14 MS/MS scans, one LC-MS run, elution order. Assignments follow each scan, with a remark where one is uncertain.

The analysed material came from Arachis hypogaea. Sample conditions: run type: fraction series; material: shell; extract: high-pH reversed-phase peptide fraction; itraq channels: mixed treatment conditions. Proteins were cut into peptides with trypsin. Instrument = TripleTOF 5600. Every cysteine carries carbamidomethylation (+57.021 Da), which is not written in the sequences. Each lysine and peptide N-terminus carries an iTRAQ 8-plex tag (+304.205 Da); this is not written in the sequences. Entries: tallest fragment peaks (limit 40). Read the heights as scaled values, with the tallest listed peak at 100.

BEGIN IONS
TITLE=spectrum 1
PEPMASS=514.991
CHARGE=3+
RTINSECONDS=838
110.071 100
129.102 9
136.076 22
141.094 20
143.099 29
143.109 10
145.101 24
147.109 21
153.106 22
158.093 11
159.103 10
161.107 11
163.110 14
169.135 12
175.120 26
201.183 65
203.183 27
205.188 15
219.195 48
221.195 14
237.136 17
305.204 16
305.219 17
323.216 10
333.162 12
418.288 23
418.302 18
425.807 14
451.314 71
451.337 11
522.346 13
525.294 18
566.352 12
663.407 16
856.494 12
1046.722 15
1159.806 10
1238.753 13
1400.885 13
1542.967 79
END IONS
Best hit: ILRPEGTVVVR, tentative, 60%
Peak labels:
175.120,y1
856.494,y8
418.302,b1
158.093,y1-NH3
1542.967,precursor

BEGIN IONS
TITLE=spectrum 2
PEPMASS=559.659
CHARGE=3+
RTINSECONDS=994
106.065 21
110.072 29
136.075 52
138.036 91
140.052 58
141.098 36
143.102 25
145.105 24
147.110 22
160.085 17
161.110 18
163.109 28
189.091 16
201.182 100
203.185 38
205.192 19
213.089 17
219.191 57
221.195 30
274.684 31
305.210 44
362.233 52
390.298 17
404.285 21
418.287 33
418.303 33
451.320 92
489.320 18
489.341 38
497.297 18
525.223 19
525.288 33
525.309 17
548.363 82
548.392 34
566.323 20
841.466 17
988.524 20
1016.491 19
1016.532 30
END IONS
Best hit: no peptide assigned

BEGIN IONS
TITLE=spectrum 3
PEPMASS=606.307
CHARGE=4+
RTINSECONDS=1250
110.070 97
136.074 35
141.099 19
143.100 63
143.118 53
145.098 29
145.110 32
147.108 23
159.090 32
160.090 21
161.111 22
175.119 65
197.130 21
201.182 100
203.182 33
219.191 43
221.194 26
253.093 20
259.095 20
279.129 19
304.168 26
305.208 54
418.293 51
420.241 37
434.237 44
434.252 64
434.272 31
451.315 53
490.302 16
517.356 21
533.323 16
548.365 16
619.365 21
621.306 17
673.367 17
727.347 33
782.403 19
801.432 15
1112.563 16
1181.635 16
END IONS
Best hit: no peptide assigned

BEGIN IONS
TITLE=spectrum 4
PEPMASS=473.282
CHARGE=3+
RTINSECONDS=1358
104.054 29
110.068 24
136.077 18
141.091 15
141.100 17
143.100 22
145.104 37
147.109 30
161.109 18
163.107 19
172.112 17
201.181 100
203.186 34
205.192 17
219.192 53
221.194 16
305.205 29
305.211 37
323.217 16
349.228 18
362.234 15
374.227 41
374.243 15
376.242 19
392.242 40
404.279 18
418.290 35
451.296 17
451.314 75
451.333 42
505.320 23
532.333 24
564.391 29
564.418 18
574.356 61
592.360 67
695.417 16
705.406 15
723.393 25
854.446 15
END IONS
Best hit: SLSMMLK, good, 90%
Matched intensity: 34%
Peak labels:
451.314,y1
564.391,y2
392.242,b1
505.320,b2
592.360,b3
723.393,b4
854.446,b5
574.356,b3-H2O
104.054,M immonium
305.211,tag ion

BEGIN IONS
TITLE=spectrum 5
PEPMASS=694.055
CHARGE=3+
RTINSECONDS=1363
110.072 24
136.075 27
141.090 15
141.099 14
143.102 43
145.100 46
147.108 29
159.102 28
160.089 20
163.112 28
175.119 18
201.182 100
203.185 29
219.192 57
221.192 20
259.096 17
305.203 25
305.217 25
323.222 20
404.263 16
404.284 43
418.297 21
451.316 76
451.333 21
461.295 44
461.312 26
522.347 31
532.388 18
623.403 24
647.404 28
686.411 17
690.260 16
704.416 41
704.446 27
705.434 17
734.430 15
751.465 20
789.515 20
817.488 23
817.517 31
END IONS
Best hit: not identified

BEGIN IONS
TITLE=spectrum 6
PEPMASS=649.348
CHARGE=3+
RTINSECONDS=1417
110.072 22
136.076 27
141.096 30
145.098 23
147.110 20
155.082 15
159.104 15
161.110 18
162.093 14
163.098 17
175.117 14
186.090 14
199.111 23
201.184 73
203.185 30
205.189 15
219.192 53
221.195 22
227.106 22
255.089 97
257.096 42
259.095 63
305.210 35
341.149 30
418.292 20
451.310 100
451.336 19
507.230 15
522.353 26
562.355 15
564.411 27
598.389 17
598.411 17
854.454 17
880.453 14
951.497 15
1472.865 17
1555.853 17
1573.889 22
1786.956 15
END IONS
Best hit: LDPPHDMENAAK, speculative, 25%
Peak labels:
451.310,y1
522.353,y2
418.292,b1
110.072,H immonium
305.210,tag ion

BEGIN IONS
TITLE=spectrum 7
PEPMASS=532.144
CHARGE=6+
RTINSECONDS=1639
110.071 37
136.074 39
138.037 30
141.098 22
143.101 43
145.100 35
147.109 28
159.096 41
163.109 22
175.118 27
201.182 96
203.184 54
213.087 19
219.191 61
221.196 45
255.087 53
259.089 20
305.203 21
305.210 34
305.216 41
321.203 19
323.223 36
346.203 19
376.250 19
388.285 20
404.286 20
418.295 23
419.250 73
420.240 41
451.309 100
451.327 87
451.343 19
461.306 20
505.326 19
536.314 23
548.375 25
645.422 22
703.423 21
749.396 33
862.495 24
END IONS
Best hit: unassigned

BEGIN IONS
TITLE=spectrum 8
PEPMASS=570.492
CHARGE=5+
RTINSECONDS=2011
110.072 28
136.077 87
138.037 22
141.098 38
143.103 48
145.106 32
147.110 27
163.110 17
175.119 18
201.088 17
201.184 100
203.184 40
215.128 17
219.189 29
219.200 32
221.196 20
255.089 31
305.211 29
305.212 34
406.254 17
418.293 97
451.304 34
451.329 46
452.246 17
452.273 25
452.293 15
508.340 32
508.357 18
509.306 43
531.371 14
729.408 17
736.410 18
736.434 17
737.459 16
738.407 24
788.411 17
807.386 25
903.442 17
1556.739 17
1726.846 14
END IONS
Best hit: LYM[Oxidation]EARPMEDGLAEAIDDGK, tentative, 60%; or LYMEARPM[Oxidation]EDGLAEAIDDGK, speculative, 30%
The fragments leave the site open.
Peak labels (first sequence):
508.340,y2
418.293,b1
1556.739,b10
807.386,b11++
1726.846,b12
136.077,Y immonium
305.212,tag ion

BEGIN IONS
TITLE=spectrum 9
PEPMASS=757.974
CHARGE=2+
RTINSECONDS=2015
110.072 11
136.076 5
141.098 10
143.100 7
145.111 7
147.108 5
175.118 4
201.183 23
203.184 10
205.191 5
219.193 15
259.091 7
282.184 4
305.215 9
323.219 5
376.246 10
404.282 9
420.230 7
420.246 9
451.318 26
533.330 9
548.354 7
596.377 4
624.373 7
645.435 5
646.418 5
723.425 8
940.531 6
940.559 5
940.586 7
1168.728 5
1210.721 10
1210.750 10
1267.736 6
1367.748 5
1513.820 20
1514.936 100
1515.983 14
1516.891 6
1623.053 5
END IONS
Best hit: unassigned

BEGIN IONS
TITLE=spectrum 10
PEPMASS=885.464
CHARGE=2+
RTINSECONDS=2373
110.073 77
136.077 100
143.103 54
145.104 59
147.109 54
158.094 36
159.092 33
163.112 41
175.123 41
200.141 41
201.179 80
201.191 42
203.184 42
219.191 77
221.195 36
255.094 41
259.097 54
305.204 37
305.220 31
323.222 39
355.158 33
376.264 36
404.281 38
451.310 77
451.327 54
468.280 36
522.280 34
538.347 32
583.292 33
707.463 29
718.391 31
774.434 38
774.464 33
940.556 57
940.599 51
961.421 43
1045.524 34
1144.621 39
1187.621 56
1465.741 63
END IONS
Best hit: no peptide assigned

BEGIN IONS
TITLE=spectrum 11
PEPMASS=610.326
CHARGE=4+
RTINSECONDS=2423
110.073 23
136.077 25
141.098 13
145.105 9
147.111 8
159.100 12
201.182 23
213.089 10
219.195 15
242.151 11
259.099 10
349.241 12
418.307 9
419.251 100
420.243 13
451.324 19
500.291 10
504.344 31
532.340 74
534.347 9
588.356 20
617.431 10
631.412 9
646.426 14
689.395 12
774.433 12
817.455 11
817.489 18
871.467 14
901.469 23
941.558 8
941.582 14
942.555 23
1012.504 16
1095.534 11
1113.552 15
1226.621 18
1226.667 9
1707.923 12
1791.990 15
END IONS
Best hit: RESYGDTLIIDPWGTVVGR, good, 90%
Matched intensity: 18%
Peak labels:
588.356,y6
774.433,y7
871.467,y8
1012.504,b6
1113.552,b7
1226.621,b8
1095.534,b7-H2O
136.077,Y immonium

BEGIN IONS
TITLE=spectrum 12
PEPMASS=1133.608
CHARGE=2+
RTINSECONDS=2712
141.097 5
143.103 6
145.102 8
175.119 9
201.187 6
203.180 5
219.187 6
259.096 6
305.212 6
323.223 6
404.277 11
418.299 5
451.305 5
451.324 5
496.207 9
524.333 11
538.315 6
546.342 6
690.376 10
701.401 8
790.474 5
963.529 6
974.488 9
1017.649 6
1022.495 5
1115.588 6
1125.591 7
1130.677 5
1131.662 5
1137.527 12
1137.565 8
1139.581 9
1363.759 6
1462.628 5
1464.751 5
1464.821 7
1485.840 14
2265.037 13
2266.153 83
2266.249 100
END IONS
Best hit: no confident match

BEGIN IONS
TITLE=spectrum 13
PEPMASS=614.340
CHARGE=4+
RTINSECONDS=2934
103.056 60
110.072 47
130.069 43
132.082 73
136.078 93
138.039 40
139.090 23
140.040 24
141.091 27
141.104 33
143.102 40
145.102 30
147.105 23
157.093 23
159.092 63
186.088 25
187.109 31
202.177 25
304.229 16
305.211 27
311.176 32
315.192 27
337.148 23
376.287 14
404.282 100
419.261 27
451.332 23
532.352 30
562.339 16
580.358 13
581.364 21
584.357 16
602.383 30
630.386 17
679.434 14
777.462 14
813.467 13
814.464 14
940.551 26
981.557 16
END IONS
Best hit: unidentified

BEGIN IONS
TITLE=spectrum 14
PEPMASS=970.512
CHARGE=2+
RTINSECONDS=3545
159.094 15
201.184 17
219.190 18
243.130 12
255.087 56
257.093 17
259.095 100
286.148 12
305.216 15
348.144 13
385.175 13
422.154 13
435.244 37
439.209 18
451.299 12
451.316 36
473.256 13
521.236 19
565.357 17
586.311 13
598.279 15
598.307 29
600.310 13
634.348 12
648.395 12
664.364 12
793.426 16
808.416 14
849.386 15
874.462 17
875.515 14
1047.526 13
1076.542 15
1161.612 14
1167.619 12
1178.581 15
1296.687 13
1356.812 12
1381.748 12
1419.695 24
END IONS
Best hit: none found